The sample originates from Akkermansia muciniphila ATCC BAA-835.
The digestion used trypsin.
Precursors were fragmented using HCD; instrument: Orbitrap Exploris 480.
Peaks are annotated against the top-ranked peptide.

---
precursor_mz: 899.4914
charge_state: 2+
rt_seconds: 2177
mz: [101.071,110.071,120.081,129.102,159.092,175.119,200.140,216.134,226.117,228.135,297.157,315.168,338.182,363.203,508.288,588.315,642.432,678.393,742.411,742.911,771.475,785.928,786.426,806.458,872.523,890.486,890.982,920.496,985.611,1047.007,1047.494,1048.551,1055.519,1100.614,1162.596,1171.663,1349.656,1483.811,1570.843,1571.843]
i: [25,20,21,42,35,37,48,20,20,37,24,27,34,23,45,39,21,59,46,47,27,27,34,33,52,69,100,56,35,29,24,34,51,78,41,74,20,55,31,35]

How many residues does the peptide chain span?
Number of residues: 17.

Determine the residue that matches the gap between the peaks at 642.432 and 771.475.
The step is 129.043; glutamate (E) has residue mass 129.043 and matches it.

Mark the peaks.
  175.119 y1 +R
  642.432 y6
  771.475 y7 +E
  872.523 y8 +T
  985.611 y9 +L
  1171.663 y11 +AD
  1483.811 y14 +PSQ
  742.411 y14(2+)
  1570.843 y15 +S
  785.928 y15(2+)
  228.135 b2 +QV
  315.168 b3 +S
  297.157 b3-18
  101.071 a1
  200.140 a2
  890.486 parent-18(2+)
  890.982 parent-17(2+)
  742.911 y14(2+) 13C
  786.426 y15(2+) 13C
  1571.843 y15 13C

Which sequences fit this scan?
{"QVSPSQADLTEAALVLR": "near certain, 98%"}
Probable second peptide in the scan: SKFPQPPYFEQWNQNQGIAVYR/3 at m/z 899.78, with b2 216.134, y2 338.182, b3 363.203, y4 508.288, b5 588.315, y6 678.393, y7 806.458, y8 920.496, y9 1048.551, y10 1162.596, b11 1349.656